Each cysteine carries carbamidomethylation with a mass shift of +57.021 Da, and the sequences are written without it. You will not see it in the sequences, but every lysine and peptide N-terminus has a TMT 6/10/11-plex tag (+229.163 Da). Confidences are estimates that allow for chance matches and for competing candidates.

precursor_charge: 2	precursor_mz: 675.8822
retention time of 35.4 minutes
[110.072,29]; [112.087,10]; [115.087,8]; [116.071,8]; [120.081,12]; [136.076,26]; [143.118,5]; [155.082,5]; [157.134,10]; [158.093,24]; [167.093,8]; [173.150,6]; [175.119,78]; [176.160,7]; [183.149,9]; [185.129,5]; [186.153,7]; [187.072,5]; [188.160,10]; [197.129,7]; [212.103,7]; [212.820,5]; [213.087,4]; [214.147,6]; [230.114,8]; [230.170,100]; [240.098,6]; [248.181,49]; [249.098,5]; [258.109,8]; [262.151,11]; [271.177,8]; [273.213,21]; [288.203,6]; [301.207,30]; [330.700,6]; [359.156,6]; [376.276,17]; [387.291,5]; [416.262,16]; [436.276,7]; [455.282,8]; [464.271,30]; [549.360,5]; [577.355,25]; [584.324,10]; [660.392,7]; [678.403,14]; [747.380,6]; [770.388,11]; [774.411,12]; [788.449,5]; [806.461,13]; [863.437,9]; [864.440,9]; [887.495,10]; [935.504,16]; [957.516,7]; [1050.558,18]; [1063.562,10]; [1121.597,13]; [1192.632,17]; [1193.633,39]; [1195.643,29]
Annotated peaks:
175.119  y1 +R
288.203  y2 +I
416.262  y3 +Q
774.411  y6 +TQE
887.495  y7 +I
1050.558  y8 +Y
301.207  b1 +A
464.271  b2 +Y
577.355  b3 +I
678.403  b4 +T
806.461  b5 +Q
935.504  b6 +E
1063.562  b7 +Q
158.093  y1-NH3
271.177  y2-NH3
660.392  b4-H2O
788.449  b5-H2O
273.213  a1
436.276  a2
549.360  a3
212.103  internal-TQ-H2O
230.114  internal-TQ
240.098  internal-QE-H2O
258.109  internal-QE
359.156  internal-TQE
112.087  R-NH3 immonium
136.076  Y immonium
230.170  whole tag
Sequence: AYITQEQIR
Assignment confidence: confident
Modified residues: only the fixed ones
Elemental formula: C57[13C]4H100N15[15N]O18
Calculated mass: 1349.7506 Da
Error: -0.6 ppm
Bond coverage: 8 of 8
Stretches of unproven order: none

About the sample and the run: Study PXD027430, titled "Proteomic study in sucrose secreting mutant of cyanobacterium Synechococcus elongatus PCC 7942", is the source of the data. Material from Synechococcus elongatus PCC 7942 = FACHB-805 was analysed. Conditions of this sample: strain: PCC 7942. Digestion was done with trypsin. Measured on Q Exactive HF.